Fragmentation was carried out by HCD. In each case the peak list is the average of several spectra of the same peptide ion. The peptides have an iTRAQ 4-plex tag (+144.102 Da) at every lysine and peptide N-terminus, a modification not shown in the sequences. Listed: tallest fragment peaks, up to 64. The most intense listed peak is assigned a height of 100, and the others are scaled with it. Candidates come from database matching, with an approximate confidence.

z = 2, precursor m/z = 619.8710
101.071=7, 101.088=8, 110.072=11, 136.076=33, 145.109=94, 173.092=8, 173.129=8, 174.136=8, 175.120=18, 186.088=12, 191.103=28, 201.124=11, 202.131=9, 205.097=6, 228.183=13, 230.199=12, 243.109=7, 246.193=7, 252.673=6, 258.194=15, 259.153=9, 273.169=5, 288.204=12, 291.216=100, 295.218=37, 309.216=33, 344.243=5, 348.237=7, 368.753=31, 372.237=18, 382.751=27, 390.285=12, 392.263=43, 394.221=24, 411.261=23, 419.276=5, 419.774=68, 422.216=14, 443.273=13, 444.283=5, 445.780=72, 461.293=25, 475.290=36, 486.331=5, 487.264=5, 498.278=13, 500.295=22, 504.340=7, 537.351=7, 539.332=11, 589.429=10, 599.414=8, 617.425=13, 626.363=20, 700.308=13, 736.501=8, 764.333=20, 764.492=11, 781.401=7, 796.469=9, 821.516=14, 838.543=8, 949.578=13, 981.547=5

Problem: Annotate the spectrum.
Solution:
291.216 → y1
392.263 → y2
539.332 → y3
626.363 → y4
796.469 → y6
981.547 → y8
258.194 → b1
372.237 → b2
443.273 → b3
500.295 → b4
230.199 → a1
344.243 → a2
243.109 → int NAG
145.109 → intact tag
444.283 → b3+i

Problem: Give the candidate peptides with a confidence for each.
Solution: INAGLSFTK (0.99)

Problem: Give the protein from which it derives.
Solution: Mitochondrial outer membrane protein porin 1 (VDAC1, Q9SRH5), residues 158 to 166.

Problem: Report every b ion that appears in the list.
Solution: b1, b2, b3 and b4.